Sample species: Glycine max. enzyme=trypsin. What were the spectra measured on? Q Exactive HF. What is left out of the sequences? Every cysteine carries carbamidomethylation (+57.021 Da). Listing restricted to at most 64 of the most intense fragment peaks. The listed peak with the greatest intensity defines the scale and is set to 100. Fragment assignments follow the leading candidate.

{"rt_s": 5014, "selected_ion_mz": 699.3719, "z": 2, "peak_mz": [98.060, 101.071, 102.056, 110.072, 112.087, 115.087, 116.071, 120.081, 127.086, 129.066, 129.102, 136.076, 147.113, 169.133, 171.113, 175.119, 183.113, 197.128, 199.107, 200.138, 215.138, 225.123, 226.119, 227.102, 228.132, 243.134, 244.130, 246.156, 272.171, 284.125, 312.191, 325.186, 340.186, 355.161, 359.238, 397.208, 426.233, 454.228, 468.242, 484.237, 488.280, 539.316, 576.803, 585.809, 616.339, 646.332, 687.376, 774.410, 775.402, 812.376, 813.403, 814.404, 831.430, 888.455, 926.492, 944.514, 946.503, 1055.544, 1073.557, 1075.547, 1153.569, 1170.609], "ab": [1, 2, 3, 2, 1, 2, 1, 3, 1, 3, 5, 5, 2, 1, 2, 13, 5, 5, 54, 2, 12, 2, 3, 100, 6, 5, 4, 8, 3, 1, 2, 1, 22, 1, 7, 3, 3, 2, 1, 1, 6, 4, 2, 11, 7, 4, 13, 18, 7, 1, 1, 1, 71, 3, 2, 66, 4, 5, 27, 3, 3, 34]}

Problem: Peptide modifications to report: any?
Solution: No, nothing to report.

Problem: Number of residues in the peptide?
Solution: Length: 14 residues.

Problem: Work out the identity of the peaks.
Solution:
| m/z | ion |
|---|---|
| 175.119 | y1 +R |
| 246.156 | y2 +A |
| 359.238 | y3 +L |
| 488.280 | y4 +E |
| 616.339 | y5 +Q |
| 687.376 | y6 +A |
| 774.410 | y7 +S |
| 831.430 | y8 +G |
| 944.514 | y9 +L |
| 1073.557 | y10 +E |
| 1170.609 | y11 +P |
| 585.809 | y11²⁺ |
| 129.066 | b2 +AG |
| 228.132 | b3 +V |
| 325.186 | b4 +P |
| 454.228 | b5 +E |
| 814.404 | y8-NH3 |
| 1055.544 | y10-H2O |
| 576.803 | y11-H2O²⁺ |
| 101.071 | a2 |
| 200.138 | a3 |
| 426.233 | a5 |
| 169.133 | int VP-CO |
| 171.113 | int LG |
| 197.128 | int VP |
| 199.107 | int PE-CO |
| 215.138 | int EL-CO |
| 225.123 | int EL-H2O |
| 227.102 | int PE |
| 243.134 | int EL |
| 340.186 | int PEL |
| 397.208 | int PELG |
| 484.237 | int PELGS |
| 102.056 | immonium E |
| 112.087 | immonium R-NH3 |

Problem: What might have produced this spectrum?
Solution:
* AGVPELGSAQELAR (prob. 99%)

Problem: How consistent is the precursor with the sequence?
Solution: m/z (calc) = 699.3728; error = -1.3 ppm.